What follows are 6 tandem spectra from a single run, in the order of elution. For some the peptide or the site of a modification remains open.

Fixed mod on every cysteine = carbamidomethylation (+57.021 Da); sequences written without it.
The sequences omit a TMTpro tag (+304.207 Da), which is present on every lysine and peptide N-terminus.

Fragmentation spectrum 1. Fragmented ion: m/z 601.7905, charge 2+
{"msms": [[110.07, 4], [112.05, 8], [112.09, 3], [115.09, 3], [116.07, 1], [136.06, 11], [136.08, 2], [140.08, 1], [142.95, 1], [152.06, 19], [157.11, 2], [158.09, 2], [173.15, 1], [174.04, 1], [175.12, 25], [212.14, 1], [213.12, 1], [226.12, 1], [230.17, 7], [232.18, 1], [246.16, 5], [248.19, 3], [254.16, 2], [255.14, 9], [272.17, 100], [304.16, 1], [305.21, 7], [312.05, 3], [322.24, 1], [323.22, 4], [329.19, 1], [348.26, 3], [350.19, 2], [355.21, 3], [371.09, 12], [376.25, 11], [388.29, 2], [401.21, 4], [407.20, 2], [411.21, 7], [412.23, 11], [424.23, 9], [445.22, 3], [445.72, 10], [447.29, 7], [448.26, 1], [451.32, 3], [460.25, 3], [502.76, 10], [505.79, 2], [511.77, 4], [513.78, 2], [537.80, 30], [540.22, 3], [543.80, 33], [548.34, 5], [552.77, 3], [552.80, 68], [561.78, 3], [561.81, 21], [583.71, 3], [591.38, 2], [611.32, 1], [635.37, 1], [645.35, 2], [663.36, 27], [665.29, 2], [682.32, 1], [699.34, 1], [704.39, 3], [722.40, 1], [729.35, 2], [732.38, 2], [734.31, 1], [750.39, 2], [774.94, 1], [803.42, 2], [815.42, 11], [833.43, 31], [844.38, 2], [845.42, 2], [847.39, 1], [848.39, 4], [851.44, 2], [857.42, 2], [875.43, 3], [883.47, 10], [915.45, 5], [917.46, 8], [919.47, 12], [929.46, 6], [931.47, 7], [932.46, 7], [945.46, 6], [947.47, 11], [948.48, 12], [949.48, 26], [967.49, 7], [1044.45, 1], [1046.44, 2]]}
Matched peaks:
175.12,y1 +R
272.17,y2 +P
540.22,y4 +ST(+79.97)
376.25,b1 +A
447.29,b2 +A
548.34,b3 +T
663.36,b4 +D
750.39,b5 +S
157.11,y1-H2O
158.09,y1-NH3
254.16,y2-H2O
255.14,y2-NH3
355.21,y3-H3PO4
729.35,y7-H3PO4
645.35,b4-H2O
732.38,b5-H2O
833.43,b6-H3PO4
348.26,a1
635.37,a4
722.40,a5
552.80,prec-H3PO4^2+
112.09,R-NH3 immonium
305.21,tag ion
Match: AATDST(+79.97)PR
Estimated confidence: 0.99
Organism: Mus musculus | Residues the ladder does not order: none

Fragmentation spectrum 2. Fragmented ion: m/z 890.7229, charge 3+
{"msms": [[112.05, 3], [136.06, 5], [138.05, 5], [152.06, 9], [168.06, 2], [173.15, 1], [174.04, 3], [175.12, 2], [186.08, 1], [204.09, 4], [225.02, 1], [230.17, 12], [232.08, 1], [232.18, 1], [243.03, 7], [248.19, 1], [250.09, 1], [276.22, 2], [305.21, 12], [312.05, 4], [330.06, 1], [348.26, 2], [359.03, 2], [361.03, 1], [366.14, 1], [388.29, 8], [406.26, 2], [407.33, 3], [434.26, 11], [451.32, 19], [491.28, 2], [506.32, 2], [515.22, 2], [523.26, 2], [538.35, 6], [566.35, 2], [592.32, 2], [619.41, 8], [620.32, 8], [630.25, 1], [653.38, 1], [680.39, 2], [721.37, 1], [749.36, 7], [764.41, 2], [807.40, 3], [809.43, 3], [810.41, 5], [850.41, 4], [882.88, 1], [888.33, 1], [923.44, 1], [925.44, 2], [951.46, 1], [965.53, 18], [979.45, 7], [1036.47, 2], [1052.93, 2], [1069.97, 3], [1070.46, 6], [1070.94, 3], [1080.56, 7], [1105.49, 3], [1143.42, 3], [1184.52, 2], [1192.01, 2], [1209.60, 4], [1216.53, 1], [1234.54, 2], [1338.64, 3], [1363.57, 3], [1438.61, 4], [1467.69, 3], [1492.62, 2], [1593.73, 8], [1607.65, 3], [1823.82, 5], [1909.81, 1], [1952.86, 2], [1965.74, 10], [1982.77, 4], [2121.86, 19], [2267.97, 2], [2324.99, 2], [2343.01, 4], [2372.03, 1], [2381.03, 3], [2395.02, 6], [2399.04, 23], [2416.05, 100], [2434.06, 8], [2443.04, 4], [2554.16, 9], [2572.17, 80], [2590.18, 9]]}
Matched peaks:
451.32,y1 +K
566.35,y2 +D
680.39,y3 +N
809.43,y4 +E
965.53,y5 +R
1080.56,y6 +D
1209.60,y7 +E
1338.64,y8 +E
1467.69,y9 +E
434.26,b1 +E
491.28,b2 +G
620.32,b3 +E
749.36,b4 +E
850.41,b5 +T
979.45,b6 +E
1036.47,b7 +G
1593.73,y11-H3PO4
1823.82,y13-H3PO4
1952.86,y14-H3PO4
1069.97,y16-H3PO4^2+
1105.49,b8-H3PO4
1234.54,b9-H3PO4
1363.57,b10-H3PO4
1492.62,b11-H3PO4
1607.65,b12-H3PO4
2121.86,b16-H3PO4
406.26,a1
592.32,a3
721.37,a4
951.46,a6
515.22,internal DREN
305.21,tag ion
Match: EGEETEGS(+79.97)EEEDRENDK
Estimated confidence: 0.99
Organism: Mus musculus | Residues the ladder does not order: none

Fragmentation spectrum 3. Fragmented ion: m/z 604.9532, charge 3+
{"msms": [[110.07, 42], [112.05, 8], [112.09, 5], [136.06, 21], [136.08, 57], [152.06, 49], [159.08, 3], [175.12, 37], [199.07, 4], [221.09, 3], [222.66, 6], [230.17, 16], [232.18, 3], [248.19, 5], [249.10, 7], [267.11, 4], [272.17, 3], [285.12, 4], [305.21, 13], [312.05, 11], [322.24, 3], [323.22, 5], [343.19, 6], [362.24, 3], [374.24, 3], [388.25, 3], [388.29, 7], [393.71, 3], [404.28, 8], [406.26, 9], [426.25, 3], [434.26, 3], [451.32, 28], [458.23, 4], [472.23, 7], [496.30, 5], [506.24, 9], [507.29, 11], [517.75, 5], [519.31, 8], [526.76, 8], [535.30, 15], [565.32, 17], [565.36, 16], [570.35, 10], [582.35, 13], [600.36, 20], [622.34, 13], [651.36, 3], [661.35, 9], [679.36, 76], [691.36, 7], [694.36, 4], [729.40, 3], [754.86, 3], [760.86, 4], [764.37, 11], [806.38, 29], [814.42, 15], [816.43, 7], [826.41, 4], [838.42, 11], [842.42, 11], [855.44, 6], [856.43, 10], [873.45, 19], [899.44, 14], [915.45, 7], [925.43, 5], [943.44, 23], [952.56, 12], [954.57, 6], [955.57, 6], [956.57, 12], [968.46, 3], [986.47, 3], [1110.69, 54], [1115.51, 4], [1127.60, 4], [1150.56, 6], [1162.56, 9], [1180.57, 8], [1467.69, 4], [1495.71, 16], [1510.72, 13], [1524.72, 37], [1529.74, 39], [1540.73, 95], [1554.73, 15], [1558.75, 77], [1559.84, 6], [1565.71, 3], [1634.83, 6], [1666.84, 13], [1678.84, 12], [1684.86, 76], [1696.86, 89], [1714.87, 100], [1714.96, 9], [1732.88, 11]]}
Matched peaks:
175.12,y1 +R
222.66,y3^2+ +LR
406.26,b1 +T
535.30,b2 +E
622.34,b3 +S
679.36,b4 +G
842.42,b5 +Y
899.44,b6 +G
986.47,b7 +S
1115.51,b8 +E
600.36,y5-H3PO4
729.40,y6-H3PO4
816.43,y7-H3PO4
873.45,y8-H3PO4
1180.57,y11-H3PO4
661.35,b4-H2O
968.46,b7-H2O
651.36,a4
814.42,a5
112.09,R-NH3 immonium
136.08,Y immonium
305.21,tag ion
Match: TESGYGSESS(+79.97)LRR
Estimated confidence: 0.65
Lower-ranked matches: TESGYGSES(+79.97)SLRR (0.35)
The peaks do not settle the modification site.
Organism: Mus musculus

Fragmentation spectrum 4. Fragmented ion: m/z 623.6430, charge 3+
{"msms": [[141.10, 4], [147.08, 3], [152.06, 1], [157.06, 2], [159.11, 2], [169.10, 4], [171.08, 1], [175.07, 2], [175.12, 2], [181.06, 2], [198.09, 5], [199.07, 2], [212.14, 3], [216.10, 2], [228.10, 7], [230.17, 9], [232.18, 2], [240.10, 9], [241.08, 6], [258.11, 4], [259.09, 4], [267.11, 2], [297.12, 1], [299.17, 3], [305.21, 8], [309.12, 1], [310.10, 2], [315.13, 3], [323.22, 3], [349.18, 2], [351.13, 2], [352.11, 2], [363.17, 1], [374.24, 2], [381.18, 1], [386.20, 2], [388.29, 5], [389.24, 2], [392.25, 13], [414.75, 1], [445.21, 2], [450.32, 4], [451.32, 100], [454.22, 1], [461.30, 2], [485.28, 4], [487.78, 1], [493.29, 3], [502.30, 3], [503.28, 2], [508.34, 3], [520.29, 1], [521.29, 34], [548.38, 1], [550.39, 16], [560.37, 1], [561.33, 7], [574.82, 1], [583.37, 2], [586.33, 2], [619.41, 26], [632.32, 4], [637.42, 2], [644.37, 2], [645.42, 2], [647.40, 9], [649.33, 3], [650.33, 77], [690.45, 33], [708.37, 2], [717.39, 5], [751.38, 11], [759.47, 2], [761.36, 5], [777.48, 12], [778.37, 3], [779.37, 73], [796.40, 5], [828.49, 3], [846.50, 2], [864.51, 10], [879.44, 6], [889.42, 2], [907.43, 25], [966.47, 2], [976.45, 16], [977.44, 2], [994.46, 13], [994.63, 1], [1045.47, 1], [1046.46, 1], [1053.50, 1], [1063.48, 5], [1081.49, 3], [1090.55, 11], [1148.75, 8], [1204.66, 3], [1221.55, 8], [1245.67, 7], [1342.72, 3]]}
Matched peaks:
451.32,y1 +K
550.39,y2 +V
717.39,y3 +S(+79.97)
1090.55,y7
392.25,b1 +S
521.29,b2 +E
650.33,b3 +E
779.37,b4 +E
907.43,b5 +Q
994.46,b6 +S
1081.49,b7 +S
619.41,y3-H3PO4
690.45,y4-H3PO4
386.20,y4-NH3^2+
777.48,y5-H3PO4
389.24,y5-H3PO4^2+
864.51,y6-H3PO4
503.28,b2-H2O
632.32,b3-H2O
761.36,b4-H2O
889.42,b5-H2O
976.45,b6-H2O
977.44,b6-NH3
1063.48,b7-H2O
1221.55,b9-H3PO4
493.29,a2
751.38,a4
879.44,a5
966.47,a6
1053.50,a7
147.08,internal SS-CO
157.06,internal SS-H2O
175.07,internal SS
198.09,internal QS-H2O
216.10,internal QS
240.10,internal EQ-H2O
241.08,internal EE-H2O
258.11,internal EQ
259.09,internal EE
305.21,tag ion
Match: SEEEQSSAS(+79.97)VK
Estimated confidence: 0.99
Organism: Mus musculus | Residues the ladder does not order: none

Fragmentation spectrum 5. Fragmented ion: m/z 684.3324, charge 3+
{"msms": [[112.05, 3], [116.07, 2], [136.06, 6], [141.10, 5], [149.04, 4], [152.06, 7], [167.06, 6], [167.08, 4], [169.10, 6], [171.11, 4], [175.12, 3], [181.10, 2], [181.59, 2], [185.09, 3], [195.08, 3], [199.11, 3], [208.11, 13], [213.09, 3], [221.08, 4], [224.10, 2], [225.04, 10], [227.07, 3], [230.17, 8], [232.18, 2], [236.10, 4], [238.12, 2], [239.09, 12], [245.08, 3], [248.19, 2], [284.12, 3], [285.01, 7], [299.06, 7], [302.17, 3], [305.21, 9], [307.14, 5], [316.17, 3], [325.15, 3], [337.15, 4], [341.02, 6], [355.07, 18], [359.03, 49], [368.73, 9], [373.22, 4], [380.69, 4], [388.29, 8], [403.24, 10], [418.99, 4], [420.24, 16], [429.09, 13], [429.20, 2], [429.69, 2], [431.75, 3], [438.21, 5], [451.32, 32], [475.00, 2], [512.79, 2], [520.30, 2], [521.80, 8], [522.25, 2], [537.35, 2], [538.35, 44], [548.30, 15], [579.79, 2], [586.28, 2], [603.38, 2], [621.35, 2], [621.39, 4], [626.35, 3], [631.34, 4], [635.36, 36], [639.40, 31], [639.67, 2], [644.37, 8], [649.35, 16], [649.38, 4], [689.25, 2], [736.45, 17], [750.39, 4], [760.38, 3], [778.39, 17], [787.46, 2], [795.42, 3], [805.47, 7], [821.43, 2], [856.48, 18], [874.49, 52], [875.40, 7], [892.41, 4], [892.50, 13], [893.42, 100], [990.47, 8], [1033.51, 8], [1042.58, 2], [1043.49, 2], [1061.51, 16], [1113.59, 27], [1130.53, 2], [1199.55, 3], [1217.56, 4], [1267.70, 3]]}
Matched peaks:
451.32,y1 +K
538.35,y2 +S
639.40,y3 +T
736.45,y4 +P
368.73,y4^2+
579.79,y8^2+
420.24,b1 +D
548.30,b2 +Q
649.35,b3 +T
778.39,b4 +E
893.42,b5 +D
990.47,b6 +P
1061.51,b7 +A
621.39,y3-H2O
805.47,y5-H3PO4
403.24,y5-H3PO4^2+
892.50,y6-H3PO4
631.34,b3-H2O
760.38,b4-H2O
875.40,b5-H2O
1043.49,b7-H2O
1130.53,b8-H2O
1217.56,b9-H3PO4
520.30,a2
621.35,a3
750.39,a4
1033.51,a7
141.10,internal PA-CO
169.10,internal PA
171.11,internal PT-CO
181.10,internal PT-H2O
185.09,internal DP-CO
199.11,internal PT
213.09,internal DP
227.07,internal ED-H2O
245.08,internal ED
284.12,internal DPA
305.21,tag ion
Match: DQTEDPASS(+79.97)PTSK
Estimated confidence: 0.98
Organism: Mus musculus | Residues the ladder does not order: S8-S9

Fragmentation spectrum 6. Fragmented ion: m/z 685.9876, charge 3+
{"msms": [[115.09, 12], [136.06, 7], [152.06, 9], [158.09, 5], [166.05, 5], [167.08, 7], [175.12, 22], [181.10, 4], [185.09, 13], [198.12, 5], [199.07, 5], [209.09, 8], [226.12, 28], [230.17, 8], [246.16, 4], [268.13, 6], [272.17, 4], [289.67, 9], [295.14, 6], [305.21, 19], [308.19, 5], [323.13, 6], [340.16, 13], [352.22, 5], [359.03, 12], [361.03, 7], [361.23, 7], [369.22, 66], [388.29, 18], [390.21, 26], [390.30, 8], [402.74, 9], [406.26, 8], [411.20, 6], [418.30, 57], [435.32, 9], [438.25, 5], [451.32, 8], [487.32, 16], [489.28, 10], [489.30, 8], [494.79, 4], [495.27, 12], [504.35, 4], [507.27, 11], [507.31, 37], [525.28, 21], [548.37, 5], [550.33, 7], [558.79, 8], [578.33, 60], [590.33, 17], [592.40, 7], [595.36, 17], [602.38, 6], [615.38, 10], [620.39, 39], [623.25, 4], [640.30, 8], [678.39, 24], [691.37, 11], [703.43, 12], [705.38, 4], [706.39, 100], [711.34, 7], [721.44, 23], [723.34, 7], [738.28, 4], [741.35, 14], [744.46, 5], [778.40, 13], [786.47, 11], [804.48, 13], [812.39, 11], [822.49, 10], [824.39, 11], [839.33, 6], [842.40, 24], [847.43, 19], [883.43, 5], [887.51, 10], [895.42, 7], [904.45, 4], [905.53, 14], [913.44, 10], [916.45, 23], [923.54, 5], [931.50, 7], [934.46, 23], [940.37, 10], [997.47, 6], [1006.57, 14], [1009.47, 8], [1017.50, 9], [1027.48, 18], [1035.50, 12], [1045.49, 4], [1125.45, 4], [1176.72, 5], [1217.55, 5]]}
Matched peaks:
175.12,y1 +R
272.17,y2 +P
369.22,y3 +P
623.25,y5 +SS(+79.97)
738.28,y6 +D
839.33,y7 +T
940.37,y8 +T
1125.45,y10 +NA
418.30,b1 +L
578.33,b2 +C
706.39,b3 +Q
931.50,b5 +PQ
158.09,y1-NH3
438.25,y4-H3PO4
525.28,y5-H3PO4
640.30,y6-H3PO4
741.35,y7-H3PO4
842.40,y8-H3PO4
913.44,y9-H3PO4
1027.48,y10-H3PO4
390.30,a1
550.33,a2
678.39,a3
340.16,internal PQN
411.20,internal PQNA
305.21,tag ion
Match: LCQPQNATTDSS(+79.97)PPR
Estimated confidence: 0.95
Organism: Mus musculus | Residues the ladder does not order: P4-Q5, N6-A7, S11-S12

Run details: Species: Mus musculus. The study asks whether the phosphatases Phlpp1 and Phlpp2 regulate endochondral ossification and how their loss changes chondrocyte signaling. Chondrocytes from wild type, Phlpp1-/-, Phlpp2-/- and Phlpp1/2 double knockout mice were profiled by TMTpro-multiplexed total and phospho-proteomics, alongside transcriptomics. The sample: material: chondrocytes; extract: phosphopeptide enriched (Fe-NTA); fraction: 07. The digesting enzyme was trypsin. Acquisition instrument: Orbitrap Fusion Lumos.